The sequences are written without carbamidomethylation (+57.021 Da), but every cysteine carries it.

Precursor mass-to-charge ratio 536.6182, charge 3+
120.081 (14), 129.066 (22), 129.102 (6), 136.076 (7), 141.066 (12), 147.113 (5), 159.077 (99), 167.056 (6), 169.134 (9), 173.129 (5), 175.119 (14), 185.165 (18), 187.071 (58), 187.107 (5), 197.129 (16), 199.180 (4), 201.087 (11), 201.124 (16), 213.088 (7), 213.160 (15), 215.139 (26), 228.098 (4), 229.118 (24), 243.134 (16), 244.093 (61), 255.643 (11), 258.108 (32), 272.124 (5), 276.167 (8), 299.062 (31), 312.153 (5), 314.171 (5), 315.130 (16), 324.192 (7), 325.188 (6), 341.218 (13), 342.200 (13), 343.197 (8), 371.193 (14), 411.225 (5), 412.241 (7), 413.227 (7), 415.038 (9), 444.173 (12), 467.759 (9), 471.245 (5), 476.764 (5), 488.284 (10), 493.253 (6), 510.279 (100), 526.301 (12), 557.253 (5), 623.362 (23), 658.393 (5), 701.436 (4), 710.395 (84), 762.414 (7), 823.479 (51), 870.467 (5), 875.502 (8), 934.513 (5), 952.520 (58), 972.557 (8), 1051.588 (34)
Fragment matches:
ion	m/z
y1 +R	175.12
y2 +T	276.17
y3 +H	413.23
y4 +P	510.28
y4(2+)	255.64
y5 +L	623.36
y6 +S	710.40
y7 +I	823.48
y7(2+)	412.24
y8 +E	952.52
y8(2+)	476.76
y9 +V	1051.59
y9(2+)	526.30
b2 +DA	187.07
b3 +G	244.09
b4 +A	315.13
b5 +E	444.17
b6 +I	557.25
y4-NH3	493.25
y8-H2O	934.51
y8-H2O(2+)	467.76
a2	159.08
int AG	129.07
int IS-CO	173.13
int IV-CO	185.17
int AE	201.09
int IS	201.12
int IV	213.16
int EI-CO	215.14
int VE	229.12
int EI	243.13
int GAE	258.11
int AEI	314.17
int EIV-H2O	324.19
int EIV	342.20
int GAEI	371.19
int EIVE	471.25
Proposed peptide: DAGAEIVEISLPHTR - 99%
PTMs: none | Elemental formula: C69H114N20O24 | Monoisotopic mass: 1606.8315 Da | Explained intensity: 80% | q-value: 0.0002 | Protein match: Glutamyl-tRNA(Gln) amidotransferase subunit A (gatA, A0ABX6EPP8) | Position in protein: 294-308 | Residues the ladder does not order: D1-A2

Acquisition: Origin (species): Methylocystis hydrogenophila. Experimental condition: strain: SC2; material: cells. Proteolysis was carried out with trypsin. These spectra were measured on Q Exactive.